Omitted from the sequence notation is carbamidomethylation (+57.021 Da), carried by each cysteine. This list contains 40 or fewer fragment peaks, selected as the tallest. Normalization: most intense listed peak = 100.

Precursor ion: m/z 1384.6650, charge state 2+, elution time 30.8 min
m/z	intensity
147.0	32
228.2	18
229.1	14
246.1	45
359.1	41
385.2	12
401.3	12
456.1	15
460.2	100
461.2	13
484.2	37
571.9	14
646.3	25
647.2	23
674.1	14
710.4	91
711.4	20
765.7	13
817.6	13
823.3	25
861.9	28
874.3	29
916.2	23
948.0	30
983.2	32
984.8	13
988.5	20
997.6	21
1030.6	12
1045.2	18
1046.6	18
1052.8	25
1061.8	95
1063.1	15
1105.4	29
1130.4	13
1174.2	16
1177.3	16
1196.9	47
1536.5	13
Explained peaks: {"460.2": "y4", "1061.8": "y18++ or b18++", "246.1": "y2 or a3", "359.1": "y3", "147.0": "y1", "948.0": "b16++", "1105.4": "b19++", "874.3": "y8", "861.9": "b14++", "646.3": "y6", "647.2": "b6", "916.2": "b8", "997.6": "b17++", "1046.6": "y10", "1536.5": "b13", "461.2": "y4 M+1", "385.2": "b4-H2O"}
Candidates, best first:
1. TATEEDIREEFSQWGDVESVTIVK - 0.99
Mods: none
Formula: C120H186N30O45
Error: -1.2 ppm
From protein: RE70333p (cg1316, Q9VZE4)
Residues: 132-155
Taxon: Drosophila melanogaster
Precursor neutral mass: 2767.315 Da
Order not shown by the fragments: T1-D6, I7-R8, E9-Q13, G15-D16, I22-V23

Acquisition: The study's record names Drosophila melanogaster and Homo sapiens. Recorded for this sample: strain: S2. Protein digestion was performed with trypsin. Acquisition was done on Orbitrap Fusion. The fragment scans are low resolution (about ±0.5 m/z).